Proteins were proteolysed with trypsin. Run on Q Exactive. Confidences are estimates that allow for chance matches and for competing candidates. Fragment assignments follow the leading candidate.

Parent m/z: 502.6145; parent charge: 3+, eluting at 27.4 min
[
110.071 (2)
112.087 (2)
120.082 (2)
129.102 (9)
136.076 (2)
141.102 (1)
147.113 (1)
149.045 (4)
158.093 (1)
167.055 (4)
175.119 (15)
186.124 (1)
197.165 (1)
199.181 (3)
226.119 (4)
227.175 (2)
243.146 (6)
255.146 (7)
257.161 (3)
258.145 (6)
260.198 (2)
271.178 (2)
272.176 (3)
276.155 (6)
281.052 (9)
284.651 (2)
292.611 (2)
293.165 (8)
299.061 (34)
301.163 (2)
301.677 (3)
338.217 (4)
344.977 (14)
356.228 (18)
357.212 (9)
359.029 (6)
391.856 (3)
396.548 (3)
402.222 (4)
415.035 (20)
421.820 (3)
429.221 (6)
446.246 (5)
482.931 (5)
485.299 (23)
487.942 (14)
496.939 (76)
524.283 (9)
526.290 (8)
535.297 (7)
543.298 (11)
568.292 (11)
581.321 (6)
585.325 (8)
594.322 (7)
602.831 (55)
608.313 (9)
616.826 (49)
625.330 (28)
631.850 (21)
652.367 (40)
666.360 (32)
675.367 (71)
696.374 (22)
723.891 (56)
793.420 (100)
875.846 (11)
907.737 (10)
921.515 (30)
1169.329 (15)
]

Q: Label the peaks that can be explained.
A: 175.119 = y1, 524.283 = y4, 625.330 = y5, 696.374 = y6, 793.420 = y7, 921.515 = y8, 631.850 = y11++, 675.367 = y12++, 301.163 = b3, 429.221 = b4, 585.325 = b5, 293.165 = b5++, 357.212 = b6++, 535.297 = b10++, 616.826 = b11++, 666.360 = b12++, 158.093 = y1-NH3, 257.161 = y2-NH3, 568.292 = b5-NH3, 284.651 = b5-NH3++, 526.290 = b10-H2O++, 496.939 = precursor-NH3+++, 112.087 = Imm-R-NH3, 136.076 = Imm-Y

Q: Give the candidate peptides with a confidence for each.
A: RSGQRKPATSYVR
Match confidence: 99%